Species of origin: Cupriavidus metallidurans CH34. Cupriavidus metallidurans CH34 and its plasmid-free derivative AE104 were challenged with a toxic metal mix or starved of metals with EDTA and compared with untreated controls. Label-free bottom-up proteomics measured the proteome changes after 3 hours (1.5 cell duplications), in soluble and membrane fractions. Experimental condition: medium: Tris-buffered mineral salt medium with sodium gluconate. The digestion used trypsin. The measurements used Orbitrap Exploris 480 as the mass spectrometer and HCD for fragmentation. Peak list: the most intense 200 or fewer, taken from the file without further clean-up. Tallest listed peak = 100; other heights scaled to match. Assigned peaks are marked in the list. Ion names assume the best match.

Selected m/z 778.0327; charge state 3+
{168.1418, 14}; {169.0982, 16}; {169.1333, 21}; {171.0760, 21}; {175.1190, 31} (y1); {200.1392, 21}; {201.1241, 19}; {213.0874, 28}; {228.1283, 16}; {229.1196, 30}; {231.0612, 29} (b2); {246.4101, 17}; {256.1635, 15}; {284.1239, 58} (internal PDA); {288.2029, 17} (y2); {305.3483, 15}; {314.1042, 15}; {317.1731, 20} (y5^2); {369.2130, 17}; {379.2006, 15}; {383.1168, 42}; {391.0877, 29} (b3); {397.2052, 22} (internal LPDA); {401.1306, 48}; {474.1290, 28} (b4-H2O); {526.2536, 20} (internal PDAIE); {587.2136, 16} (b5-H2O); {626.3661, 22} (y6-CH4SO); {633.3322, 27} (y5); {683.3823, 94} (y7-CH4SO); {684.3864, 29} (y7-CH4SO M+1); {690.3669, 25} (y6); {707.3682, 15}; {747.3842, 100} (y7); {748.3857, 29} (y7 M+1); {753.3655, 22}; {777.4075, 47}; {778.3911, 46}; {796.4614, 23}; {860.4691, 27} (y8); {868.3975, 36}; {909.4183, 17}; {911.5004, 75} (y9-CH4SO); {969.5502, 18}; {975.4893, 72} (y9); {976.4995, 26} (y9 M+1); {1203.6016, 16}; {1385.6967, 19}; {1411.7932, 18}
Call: DDC[+57.0215]TLPDAIENIDIGGPTM[+15.9949]LR 0.90
Elemental formula: C96H158N26O37S2; Intensity explained: 55%; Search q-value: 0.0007; Source protein: Bifunctional purine biosynthesis protein PurH (purH, Q1LRB3); Taxon: Cupriavidus metallidurans; Order taken from the database: T4-I12, P17-M19